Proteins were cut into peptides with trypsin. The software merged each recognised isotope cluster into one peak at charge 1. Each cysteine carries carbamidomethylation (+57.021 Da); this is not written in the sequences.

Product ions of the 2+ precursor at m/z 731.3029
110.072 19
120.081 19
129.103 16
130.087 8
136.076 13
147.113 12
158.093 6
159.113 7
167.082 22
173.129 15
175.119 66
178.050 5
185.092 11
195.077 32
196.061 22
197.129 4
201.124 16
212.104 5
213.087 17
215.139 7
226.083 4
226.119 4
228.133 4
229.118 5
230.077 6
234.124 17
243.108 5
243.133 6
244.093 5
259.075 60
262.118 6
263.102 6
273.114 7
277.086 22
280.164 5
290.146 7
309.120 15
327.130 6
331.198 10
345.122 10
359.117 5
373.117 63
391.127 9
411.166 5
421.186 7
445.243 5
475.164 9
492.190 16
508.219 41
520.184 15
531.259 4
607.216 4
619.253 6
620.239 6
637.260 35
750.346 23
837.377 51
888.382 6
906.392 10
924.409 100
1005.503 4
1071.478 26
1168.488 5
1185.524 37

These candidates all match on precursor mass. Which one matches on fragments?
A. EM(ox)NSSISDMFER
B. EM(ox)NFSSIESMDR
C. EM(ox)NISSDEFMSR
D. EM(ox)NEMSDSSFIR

Choice B (EM(ox)NFSSIESMDR). The counts of b and y ions that match are 5 for A, 12 for B, 5 for C and 5 for D.

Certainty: very high, 99%
Peak annotations: 175.119 -> y1+ +R; 290.146 -> y2+ +D; 421.186 -> y3+ +M; 508.219 -> y4+ +S; 637.260 -> y5+ +E; 750.346 -> y6+ +I; 837.377 -> y7+ +S; 924.409 -> y8+ +S; 1071.478 -> y9+ +F; 1185.524 -> y10+ +N; 277.086 -> b2+ +EM(ox); 391.127 -> b3+ +N; 158.093 -> y1-NH3+; 619.253 -> y5-H2O+; 620.239 -> y5-NH3+; 906.392 -> y8-H2O+; 1168.488 -> y10-NH3+; 213.087 -> b2-CH4SO+; 259.075 -> b2-H2O+; 327.130 -> b3-CH4SO+; 373.117 -> b3-H2O+; 520.184 -> b4-H2O+; 607.216 -> b5-H2O+; 173.129 -> int SI-CO; 201.124 -> int SI; 215.139 -> int IE-CO; 234.124 -> int NF-CO; 243.133 -> int IE; 262.118 -> int NF; 120.081 -> imm F